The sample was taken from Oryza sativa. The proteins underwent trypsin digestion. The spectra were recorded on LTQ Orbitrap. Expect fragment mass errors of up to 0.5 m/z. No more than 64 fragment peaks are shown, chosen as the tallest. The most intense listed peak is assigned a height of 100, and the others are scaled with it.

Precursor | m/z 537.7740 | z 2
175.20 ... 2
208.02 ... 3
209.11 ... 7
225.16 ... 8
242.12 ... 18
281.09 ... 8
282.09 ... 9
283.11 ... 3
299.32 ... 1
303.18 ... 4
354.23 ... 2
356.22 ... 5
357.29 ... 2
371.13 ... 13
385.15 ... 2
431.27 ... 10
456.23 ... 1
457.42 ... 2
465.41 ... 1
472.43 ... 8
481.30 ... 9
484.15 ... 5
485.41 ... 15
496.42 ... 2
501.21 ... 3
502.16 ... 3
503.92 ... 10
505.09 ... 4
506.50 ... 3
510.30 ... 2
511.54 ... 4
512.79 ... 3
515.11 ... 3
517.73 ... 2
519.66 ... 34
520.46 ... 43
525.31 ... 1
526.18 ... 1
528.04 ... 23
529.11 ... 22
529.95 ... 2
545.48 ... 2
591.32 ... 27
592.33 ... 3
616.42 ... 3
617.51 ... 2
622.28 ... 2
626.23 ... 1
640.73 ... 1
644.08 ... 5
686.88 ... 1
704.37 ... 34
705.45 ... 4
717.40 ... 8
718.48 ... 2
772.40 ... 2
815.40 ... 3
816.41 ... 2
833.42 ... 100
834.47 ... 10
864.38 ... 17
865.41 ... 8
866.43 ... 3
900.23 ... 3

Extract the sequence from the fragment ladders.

A neutral mass of 1073.533 Da follows from the precursor at m/z 537.7740 with charge 2+.

The y series is read from the C-terminus and starts from water plus a proton (19.018):
y1 175.20: +156.18 = R
y2 303.18: +127.98 = K/Q
y3 431.27: +128.09 = K/Q
y4 591.32: +160.05 = C(+57.02)
y5 704.37: +113.05 = L/I
y6 833.42: +129.05 = E
Last y ion to MH+: 241.12 = a gap that may be K/Q + L/I (this step gives no order)

The b series is read from the N-terminus and starts from a proton (1.007):
b2 242.12: +241.11 = a gap that may be K/Q + L/I (this step gives no order)
b3 371.13: +129.01 = E
b4 484.15: +113.02 = L/I
b6 772.40: +288.25 = a gap that may be C(+57.02) + K/Q (this step gives no order)
MH+ - H2O - last b ion: 284.13 = a gap that may be F + H, or H + M(+15.99), or K/Q + R (this step gives no order)

Partial sequence: {241.11}ELC[+57.0215](K/Q)(K/Q)R. I and L are not distinguished.

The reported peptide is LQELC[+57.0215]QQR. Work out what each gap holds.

The gap of 241.11 is LQ, calculated 241.143.
Its calculated mass is 1073.529 Da, and the precursor gives 1073.533.

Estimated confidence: confident
Ions assigned: y1 = 175.20 | y2 = 303.18 | y3 = 431.27 | y4 = 591.32 | y5 = 704.37 | y6 = 833.42 | y7^2 = 481.30 | b2 = 242.12 | b3 = 371.13 | b4 = 484.15 | b6 = 772.40 | y6-H2O = 815.40 | b2-NH3 = 225.16 | y4 isotope = 592.33 | y5 isotope = 705.45 | y6 isotope = 834.47